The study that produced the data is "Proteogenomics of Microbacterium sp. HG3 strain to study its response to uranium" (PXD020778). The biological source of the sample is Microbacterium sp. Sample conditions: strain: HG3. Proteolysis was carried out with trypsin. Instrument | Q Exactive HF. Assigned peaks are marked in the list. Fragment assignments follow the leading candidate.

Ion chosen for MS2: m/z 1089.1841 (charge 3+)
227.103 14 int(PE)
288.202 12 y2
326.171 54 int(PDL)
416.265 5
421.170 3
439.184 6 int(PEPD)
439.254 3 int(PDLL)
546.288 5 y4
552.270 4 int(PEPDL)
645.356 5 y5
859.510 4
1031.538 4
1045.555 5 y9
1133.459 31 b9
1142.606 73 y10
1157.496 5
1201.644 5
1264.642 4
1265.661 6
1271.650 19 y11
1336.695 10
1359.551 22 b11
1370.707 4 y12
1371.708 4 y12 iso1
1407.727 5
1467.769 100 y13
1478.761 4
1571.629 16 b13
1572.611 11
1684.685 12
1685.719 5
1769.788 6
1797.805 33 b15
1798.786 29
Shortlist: {"SDADDYRYFPEPDLLPVEPSAELVEELR isolated at M+1": "speculative"}
Observed mass: 3264.530 Da (M+1 peak)